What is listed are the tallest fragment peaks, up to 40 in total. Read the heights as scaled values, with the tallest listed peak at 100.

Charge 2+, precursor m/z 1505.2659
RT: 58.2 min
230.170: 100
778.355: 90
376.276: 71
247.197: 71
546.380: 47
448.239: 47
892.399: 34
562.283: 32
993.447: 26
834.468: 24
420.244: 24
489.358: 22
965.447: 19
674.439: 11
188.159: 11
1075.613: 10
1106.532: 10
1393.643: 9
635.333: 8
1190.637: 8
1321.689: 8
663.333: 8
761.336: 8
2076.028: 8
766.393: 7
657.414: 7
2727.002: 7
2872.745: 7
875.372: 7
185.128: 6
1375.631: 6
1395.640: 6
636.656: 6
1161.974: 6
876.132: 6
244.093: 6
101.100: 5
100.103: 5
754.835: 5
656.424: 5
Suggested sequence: [TMT6plex]-W[Dioxidation]NTDNTLGTEIAIEDQIC[Carbamidomethyl]QGLK[TMT6plex]
How sure: 0.90
Calculated monoisotopic mass: 3008.5167 Da; Mass error: +0.2 ppm; Observed mass: 3008.517 Da
Annotation: whole tag at 230.170 | b4 at 778.355 | y1 at 376.276 | y3 at 546.380 | b1 at 448.239 | b5 at 892.399 | b2 at 562.283 | b6 at 993.447 | y5 at 834.468 | a1 at 420.244 | y2 at 489.358 | a6 at 965.447 | y4 at 674.439 | y7 at 1075.613 | b7 at 1106.532 | b10 at 1393.643 | a3 at 635.333 | y8 at 1190.637 | b3 at 663.333 | b4-NH3 at 761.336 | y4-NH3 at 657.414 | b5-NH3 at 875.372 | internal IA at 185.128 | b10-H2O at 1375.631 | internal DQ at 244.093 | y4-H2O at 656.424

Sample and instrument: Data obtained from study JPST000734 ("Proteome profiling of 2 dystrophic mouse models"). Source organism: Mus musculus. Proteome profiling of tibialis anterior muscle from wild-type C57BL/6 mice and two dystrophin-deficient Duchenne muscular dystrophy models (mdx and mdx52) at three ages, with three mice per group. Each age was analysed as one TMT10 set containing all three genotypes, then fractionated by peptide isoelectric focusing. Experimental condition: strain: C57BL/6 background; material: tibialis anterior muscle; health: mixed: healthy and Duchenne muscular dystrophy models; time: 16 weeks of age; multiplexed genotypes: wild type, mdx, mdx52 (3 mice each); fraction: IEF fraction 09. The protease here was trypsin. Instrument = Q Exactive; fragmentation = HCD.